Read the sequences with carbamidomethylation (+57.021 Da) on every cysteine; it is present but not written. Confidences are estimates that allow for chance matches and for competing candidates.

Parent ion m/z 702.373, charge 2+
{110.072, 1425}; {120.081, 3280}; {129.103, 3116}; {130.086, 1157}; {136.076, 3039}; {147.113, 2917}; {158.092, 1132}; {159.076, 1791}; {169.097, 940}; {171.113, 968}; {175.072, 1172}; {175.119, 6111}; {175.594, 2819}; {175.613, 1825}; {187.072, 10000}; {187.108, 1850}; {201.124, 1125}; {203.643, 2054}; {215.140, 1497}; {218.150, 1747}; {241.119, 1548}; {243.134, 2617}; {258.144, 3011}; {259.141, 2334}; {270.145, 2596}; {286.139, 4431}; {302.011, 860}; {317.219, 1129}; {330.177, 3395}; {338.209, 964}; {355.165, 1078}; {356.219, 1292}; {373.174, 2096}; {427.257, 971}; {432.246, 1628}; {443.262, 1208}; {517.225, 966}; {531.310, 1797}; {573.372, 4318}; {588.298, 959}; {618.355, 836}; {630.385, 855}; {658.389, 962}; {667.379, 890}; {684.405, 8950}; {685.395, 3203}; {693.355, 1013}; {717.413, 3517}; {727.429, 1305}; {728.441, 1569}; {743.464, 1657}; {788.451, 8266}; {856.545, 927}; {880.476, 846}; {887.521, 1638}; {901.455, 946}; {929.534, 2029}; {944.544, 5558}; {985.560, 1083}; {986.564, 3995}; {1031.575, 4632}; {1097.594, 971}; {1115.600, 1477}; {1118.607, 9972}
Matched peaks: 147.113 = y1; 218.150 = y2; 317.219 = y3; 432.246 = y4; 531.310 = y5; 630.385 = y6; 717.413 = y7; 788.451 = y8; 887.521 = y9; 944.544 = y10; 1031.575 = y11; 1118.607 = y12; 187.072 = b2; 286.139 = b3; 373.174 = b4; 517.225 = b6; 129.103 = y1-18; 130.086 = y1-17; 201.124 = y2-17; 355.165 = b4-18; 159.076 = a2; 258.144 = a3; 169.097 = internal-VS-18; 171.113 = internal-AV; 175.072 = internal-SS; 187.108 = internal-VS
Sequences that fit:
#1 DAVSSGVASVVDVAK | 99%
Matched intensity: 50% | Bonds covered: 13 of 14 | Protein's organism: Homo sapiens | Measured neutral mass: 1402.731 Da | Stretches of unproven order: D1-A2

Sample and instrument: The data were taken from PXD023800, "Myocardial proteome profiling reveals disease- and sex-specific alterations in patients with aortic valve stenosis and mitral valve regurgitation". Sampled organism(s): Homo sapiens. The sample: run type: pooled QC; method: Q Exactive HF-X, label-free data-dependent acquisition, unfractionated. For digestion, trypsin was used. Fragmentation was done with HCD.